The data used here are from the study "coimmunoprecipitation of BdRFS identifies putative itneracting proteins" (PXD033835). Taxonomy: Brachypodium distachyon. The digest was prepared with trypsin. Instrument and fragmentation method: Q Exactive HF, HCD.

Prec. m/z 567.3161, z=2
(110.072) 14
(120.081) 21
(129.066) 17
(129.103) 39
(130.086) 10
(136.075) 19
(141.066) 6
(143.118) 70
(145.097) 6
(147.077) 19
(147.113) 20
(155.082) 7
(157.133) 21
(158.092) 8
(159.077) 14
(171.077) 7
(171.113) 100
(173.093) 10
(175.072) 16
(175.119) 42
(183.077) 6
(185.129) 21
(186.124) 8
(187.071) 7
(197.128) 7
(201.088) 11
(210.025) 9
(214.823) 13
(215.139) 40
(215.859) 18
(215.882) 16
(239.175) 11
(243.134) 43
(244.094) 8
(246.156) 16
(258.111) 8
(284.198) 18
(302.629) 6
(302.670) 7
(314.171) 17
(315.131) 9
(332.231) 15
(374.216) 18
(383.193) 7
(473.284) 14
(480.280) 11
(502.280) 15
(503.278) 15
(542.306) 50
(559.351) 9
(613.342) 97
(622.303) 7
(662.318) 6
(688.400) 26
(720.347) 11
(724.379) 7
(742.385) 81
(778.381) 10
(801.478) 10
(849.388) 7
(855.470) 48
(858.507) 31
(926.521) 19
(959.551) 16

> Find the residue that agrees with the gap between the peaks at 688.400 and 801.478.
The gap comes to 113.078. The residue that fits is leucine or isoleucine (L/I), residue mass 113.084.

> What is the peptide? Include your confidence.
1) SSTGIENIGKK (firm, 99%)

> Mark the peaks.
129.103: y1-H2O
130.086: y1-NH3
147.077: a2
147.113: y1
175.072: b2
258.111: b3-H2O
315.131: b4-H2O
332.231: y3
480.280: y9^2
559.351: y5
688.400: y6
801.478: y7
858.507: y8
959.551: y9

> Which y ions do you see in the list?
y1, y3, y5, y6, y7, y8 and y9.

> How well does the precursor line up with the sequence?
Error in ppm: +7.8 (calculated m/z 567.3117).

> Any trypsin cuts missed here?
The peptide has 1, after K10.